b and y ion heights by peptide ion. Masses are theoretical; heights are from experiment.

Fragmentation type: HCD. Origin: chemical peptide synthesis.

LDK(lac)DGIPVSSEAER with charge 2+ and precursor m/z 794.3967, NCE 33
175.119:11 y1; 229.118:2 b2; 375.199:2 y3; 429.234:7 b3; 437.717:2 y8++; 544.261:2 b4; 591.273:2 y5; 601.283:5 b5
678.305:6 y6; 707.341:2 b13++; 714.367:2 b6; 777.374:2 y7; 874.427:100 y8; 987.511:3 y9; 1044.532:11 y10; 1159.559:10 y11

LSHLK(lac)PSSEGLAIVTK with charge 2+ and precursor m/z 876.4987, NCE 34
147.113:19 y1; 201.123:9 b2; 248.160:32 y2; 338.182:80 b3; 347.229:18 y3; 451.266:41 b4; 460.313:8 y4; 531.350:10 y5
554.785:11 b10++; 611.327:9 b11++; 646.846:6 b12++; 651.382:55 b5; 776.441:13 y14++; 830.498:5 y8; 1004.562:7 y10; 1101.615:100 y11
1108.563:21 b10; 1221.647:9 b11; 1292.684:21 b12; 1301.731:27 y12; 1405.769:10 b13; 1414.815:11 y13; 1504.837:5 b14

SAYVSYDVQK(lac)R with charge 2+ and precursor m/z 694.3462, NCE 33
159.076:6 b2; 175.119:10 y1; 322.140:35 b3; 375.235:4 y2; 421.208:3 b4; 440.730:1 y6++; 503.294:8 y3; 508.240:1 b5
602.362:23 y4; 717.389:20 y5; 786.330:1 b7; 880.452:27 y6; 967.484:100 y7; 1066.553:34 y8; 1229.616:6 y9

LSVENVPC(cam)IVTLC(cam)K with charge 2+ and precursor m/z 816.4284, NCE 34
147.113:11 y1; 201.123:20 b2; 300.192:4 b3; 307.143:13 y2; 420.228:8 y3; 429.234:4 b4; 495.759:5 y8++; 521.275:22 y4
543.277:5 b5; 620.344:12 y5; 642.346:7 b6; 733.428:4 y6; 893.458:5 y7; 990.511:100 y8; 1089.579:10 y9; 1203.622:7 y10
1332.665:6 y11

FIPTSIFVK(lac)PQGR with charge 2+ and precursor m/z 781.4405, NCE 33
175.119:61 y1; 261.160:16 b2; 457.252:50 y4; 657.368:44 y5; 756.436:26 y6; 903.505:100 y7; 1016.589:27 y8; 1103.621:40 y9
1204.668:18 y10; 1301.721:52 y11

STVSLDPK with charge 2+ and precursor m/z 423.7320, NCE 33
147.113:11 y1; 189.087:15 b2; 244.166:100 y2; 288.155:2 b3; 359.193:5 y3; 375.187:1 b4; 472.277:3 y4; 559.309:20 y5
658.377:15 y6; 759.425:1 y7

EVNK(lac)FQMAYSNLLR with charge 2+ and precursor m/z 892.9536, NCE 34
175.119:35 y1; 229.118:14 b2; 288.203:9 y2; 343.161:9 b3; 401.287:5 y3; 515.330:6 y4; 543.277:21 b4; 592.276:2 b9++
602.362:34 y5; 690.346:5 b5; 765.425:39 y6; 818.404:1 b6; 836.462:68 y7; 967.503:77 y8; 1095.562:100 y9; 1242.630:98 y10
1442.746:16 y11; 1556.789:8 y12

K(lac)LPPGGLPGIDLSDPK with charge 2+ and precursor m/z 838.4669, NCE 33
147.113:8 y1; 244.166:90 y2; 314.207:7 b2; 359.193:2 y3; 411.260:6 b3; 446.225:2 y4; 471.251:1 y9++; 559.309:7 y5
559.316:7 b11++; 622.356:1 b6; 633.340:9 y13++; 674.336:3 y6; 681.867:100 y14++; 735.440:2 b7; 787.420:1 y7; 844.441:1 y8
889.514:1 b9; 941.494:44 y9; 1054.578:1 y10; 1111.599:2 y11; 1168.621:8 y12; 1265.674:13 y13; 1362.726:20 y14

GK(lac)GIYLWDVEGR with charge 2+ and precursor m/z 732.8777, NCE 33
175.119:10 y1; 232.140:20 y2; 258.145:45 b2; 315.166:76 b3; 361.183:9 y3; 428.250:7 b4; 460.251:29 y4; 575.278:23 y5
591.314:4 b5; 704.398:1 b6; 761.358:47 y6; 874.442:46 y7; 890.477:1 b7; 1037.505:100 y8; 1150.589:13 y9; 1207.611:73 y10

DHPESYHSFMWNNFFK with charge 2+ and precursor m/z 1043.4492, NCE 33
147.113:26 y1; 253.093:100 b2; 294.181:26 y2; 477.191:7 b8++; 555.293:16 y4; 616.245:12 b10++; 669.336:10 y5; 855.415:9 y6
917.406:9 y14++; 986.455:13 y7; 1133.524:9 y8; 1220.556:11 y9; 1357.615:14 y10; 1645.649:7 b13

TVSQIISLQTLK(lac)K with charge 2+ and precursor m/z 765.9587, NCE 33
147.113:16 y1; 201.123:56 b2; 288.155:9 b3; 347.229:37 y2; 416.214:21 b4; 460.313:15 y3; 529.298:15 b5; 561.361:26 y4
689.419:18 y5; 802.503:24 y6; 889.535:84 y7; 1002.619:100 y8; 1115.703:45 y9; 1243.762:8 y10; 1330.794:33 y11

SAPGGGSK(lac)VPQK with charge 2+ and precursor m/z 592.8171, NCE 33
147.113:55 y1; 159.076:5 b2; 275.171:1 y2; 372.224:49 y3; 427.194:1 b6; 471.293:5 y4; 513.783:100 y10++; 514.226:9 b7
549.301:1 y11++; 671.409:2 y5; 758.441:2 y6; 815.462:5 y7; 872.484:15 y8; 929.505:33 y9; 1026.558:6 y10; 1038.521:4 b11

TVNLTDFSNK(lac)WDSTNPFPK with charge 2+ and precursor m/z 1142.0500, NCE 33
147.113:56 y1; 201.123:66 b2; 244.166:100 y2; 315.166:99 b3; 428.250:17 b4; 488.287:48 y4; 602.330:27 y5; 790.409:37 y7
791.393:16 b7; 905.436:37 y8; 1091.516:34 y9; 1091.526:34 y18++; 1291.632:12 y10; 1492.707:23 y12; 1493.691:42 b12